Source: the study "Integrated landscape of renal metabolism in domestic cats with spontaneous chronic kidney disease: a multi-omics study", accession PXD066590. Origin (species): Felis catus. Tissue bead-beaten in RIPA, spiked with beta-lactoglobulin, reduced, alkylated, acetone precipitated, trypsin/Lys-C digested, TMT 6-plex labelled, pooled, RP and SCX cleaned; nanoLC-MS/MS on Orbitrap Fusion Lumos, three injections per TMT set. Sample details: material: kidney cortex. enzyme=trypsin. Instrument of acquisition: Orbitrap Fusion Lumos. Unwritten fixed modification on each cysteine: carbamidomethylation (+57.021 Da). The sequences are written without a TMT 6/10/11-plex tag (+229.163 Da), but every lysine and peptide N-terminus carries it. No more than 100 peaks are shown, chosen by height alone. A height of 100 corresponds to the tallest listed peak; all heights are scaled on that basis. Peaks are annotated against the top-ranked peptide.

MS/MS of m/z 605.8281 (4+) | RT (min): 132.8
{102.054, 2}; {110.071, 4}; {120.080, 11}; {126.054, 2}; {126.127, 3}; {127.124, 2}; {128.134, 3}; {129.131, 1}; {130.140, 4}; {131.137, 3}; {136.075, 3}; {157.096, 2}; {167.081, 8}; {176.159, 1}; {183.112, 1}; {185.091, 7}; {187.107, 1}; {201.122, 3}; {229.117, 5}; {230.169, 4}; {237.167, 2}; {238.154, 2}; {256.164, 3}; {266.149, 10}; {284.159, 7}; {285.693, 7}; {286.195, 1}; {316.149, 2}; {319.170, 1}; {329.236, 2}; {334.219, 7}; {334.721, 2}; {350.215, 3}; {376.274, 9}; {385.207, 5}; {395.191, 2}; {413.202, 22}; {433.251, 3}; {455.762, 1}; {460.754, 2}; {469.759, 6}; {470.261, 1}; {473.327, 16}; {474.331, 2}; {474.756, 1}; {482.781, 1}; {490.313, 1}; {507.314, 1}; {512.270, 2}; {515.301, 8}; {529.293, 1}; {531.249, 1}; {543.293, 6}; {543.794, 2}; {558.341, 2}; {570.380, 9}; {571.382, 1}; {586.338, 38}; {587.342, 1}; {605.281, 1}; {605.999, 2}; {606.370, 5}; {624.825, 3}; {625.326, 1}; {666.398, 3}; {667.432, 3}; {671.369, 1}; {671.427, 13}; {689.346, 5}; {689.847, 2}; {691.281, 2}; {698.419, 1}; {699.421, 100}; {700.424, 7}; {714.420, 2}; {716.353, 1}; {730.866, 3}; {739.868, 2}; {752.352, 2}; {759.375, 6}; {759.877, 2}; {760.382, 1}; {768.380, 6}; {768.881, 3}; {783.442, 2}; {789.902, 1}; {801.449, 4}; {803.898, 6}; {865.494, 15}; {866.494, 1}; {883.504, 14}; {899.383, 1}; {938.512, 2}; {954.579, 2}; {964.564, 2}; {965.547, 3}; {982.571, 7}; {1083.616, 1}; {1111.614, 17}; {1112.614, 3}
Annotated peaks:
m/z 102.05: imm(E)
m/z 110.07: imm(H)
m/z 120.08: imm(F)
m/z 126.13: reporter
m/z 127.12: reporter
m/z 128.13: reporter
m/z 129.13: reporter
m/z 130.14: reporter
m/z 131.14: reporter
m/z 136.08: imm(Y)
m/z 230.17: whole tag
m/z 237.17: y2^2+
m/z 285.69: y3^2+
m/z 286.20: y3^2+ isotope
m/z 334.22: y4^2+
m/z 334.72: y4^2+ isotope
m/z 376.27: y1
m/z 460.75: b6-H2O^2+
m/z 469.76: b6^2+
m/z 470.26: b6^2+ isotope
m/z 473.33: y2
m/z 474.33: y2 isotope
m/z 543.29: b7^2+
m/z 543.79: b7^2+ isotope
m/z 570.38: y3
m/z 571.38: y3 isotope
m/z 624.83: b8^2+
m/z 625.33: b8^2+ isotope
m/z 667.43: y4
m/z 689.35: b9^2+
m/z 689.85: b9^2+ isotope
m/z 714.42: b4
m/z 730.87: b10-H2O^2+
m/z 739.87: b10^2+
m/z 759.38: b11-H2O^2+
m/z 759.88: b11-H2O^2+ isotope
m/z 760.38: b11-H2O^2+ 2nd isotope
m/z 768.38: b11^2+
m/z 768.88: b11^2+ isotope
m/z 783.44: b5-H2O
m/z 801.45: b5
m/z 803.90: b12^2+
m/z 938.51: b6
Rank 1: EELLSHFYETGAFPPPK
Posterior probability: 0.99
Other candidates: none close
Molecular formula: C109[13C]8H172N22[15N]2O31; Monoisotopic mass: 2419.2829 Da; Cleavages seen: 13 of 16; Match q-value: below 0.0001; Protein's organism: Felis catus; Order not fixed by the main ion series: E1-L4